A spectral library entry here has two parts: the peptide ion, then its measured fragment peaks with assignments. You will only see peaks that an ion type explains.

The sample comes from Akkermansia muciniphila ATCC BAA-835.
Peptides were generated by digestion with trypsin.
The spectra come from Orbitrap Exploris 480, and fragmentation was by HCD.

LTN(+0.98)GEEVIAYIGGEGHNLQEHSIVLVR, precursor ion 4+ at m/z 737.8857
110.071:7 H immonium
136.075:27 Y immonium
175.119:13 y1+
187.144:37 a2+
215.139:25 b2+
242.150:12 int. LQ
302.099:10 int. N(+0.98)GE
431.141:16 int. N(+0.98)GEE
486.340:7 y4+
582.311:10 y16+++
620.006:9 y17+++
674.358:9 y18+++
686.466:11 y6+
698.036:9 y19+++
698.371:15 y19+++ M+1
709.613:8 y26++++
709.860:10 y26++++ M+1
722.899:9 y12++
726.338:6 b7-H2O+
735.734:10 y20+++
736.062:15 y20+++ M+1
744.341:8 b7+
751.418:17 y13++
815.932:7 y14++
823.513:8 y7+
844.448:16 y15++
857.440:10 b8+
864.450:12 y16-NH3++
872.959:100 y16++
929.498:48 y17++
952.553:8 y8+
1011.034:37 y18++
1046.556:54 y19++
1080.612:7 y9+
1103.099:37 y20++
1152.631:10 y21++
1307.748:7 y11+
Confidence in the match: fairly confident, 90%